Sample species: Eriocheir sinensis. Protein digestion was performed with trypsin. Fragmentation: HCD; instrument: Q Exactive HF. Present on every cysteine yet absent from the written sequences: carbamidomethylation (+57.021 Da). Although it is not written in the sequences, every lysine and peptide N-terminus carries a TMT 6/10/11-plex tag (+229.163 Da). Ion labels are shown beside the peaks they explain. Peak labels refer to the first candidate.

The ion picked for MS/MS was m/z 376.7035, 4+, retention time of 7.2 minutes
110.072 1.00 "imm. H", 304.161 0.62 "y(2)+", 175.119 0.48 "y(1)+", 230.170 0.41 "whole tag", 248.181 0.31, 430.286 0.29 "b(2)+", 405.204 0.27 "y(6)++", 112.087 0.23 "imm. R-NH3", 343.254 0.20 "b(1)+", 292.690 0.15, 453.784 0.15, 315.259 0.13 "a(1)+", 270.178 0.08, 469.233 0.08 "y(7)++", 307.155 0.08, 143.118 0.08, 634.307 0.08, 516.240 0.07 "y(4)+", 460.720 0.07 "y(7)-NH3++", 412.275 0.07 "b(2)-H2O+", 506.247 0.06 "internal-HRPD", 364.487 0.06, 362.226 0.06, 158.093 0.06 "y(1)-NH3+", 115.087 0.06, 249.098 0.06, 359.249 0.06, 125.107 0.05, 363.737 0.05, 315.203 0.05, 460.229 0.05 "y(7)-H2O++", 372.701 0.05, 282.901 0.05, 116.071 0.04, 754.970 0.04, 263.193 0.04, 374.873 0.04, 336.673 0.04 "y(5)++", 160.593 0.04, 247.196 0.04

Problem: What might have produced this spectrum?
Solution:
1. LSHQHRPDER (almost certain, 99%)

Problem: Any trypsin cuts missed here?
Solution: Missed cleavages: none.

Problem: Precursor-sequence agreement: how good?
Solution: Computed m/z 376.7049, giving -3.7 ppm error.

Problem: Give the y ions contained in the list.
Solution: y1, y2, y4, y5, y6 and y7.

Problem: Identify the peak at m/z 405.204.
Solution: m/z 405.204 represents y(6)++, namely the last 6 residues (HRPDER), charge 2+.